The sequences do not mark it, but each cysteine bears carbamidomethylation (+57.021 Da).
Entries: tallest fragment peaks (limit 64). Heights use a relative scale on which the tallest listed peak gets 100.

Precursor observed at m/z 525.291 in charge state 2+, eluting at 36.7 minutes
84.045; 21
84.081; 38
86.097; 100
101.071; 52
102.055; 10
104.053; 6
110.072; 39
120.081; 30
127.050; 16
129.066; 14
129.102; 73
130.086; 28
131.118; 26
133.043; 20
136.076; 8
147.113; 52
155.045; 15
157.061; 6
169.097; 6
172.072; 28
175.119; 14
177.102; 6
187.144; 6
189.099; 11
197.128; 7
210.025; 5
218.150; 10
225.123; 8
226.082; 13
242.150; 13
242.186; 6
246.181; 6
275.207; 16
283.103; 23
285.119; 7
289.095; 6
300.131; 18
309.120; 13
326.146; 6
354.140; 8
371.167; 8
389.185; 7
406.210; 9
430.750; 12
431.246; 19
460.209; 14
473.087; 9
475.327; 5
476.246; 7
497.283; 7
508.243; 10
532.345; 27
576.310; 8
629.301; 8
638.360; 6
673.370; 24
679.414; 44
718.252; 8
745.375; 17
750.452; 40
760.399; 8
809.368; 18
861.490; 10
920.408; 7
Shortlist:
1) GNQAFGSLKK 0.99
Mods: none
Elemental formula: C46H76N14O14
Theoretical neutral mass: 1048.5665 Da
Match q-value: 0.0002
From protein: Sciellin (Scel, Q9EQG3)
Position in protein: 281-290
Species: Mus musculus
Peak labels:
| m/z | ion |
|---|---|
| 86.097 | immonium L/I |
| 129.102 | y1-H2O |
| 101.071 | immonium Q |
| 147.113 | y1 |
| 679.414 | y6 |
| 750.452 | y7 |
| 84.081 | immonium K-NH3 |
| 120.081 | immonium F |
| 130.086 | y1-NH3 |
| 172.072 | b2 |
| 532.345 | y5 |
| 283.103 | b3-NH3 |
| 84.045 | immonium Q-NH3 |
| 431.246 | y8-NH3++ |
| 300.131 | b3 |
| 275.207 | y2 |
| 155.045 | b2-NH3 |
| 430.750 | y8-H2O++ |
| 861.490 | y8-NH3 |
| 371.167 | b4 |
| 354.140 | b4-NH3 |
| 242.186 | internal-LK |
| 475.327 | y4 |

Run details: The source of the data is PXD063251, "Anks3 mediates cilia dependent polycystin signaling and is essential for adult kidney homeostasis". Origin (species): Mus musculus. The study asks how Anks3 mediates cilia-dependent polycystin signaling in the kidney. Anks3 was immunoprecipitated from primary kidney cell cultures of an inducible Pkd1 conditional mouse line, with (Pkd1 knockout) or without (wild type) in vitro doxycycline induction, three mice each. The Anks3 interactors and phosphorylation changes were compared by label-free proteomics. Recorded for this sample: strain: Pkd1 flox/flox; Pax8rtTA; TetOCre; material: primary kidney cell culture; extract: anti-Anks3 immunoprecipitate, 75 kDa gel band. The protease here was trypsin. Which instrument? Q Exactive Plus.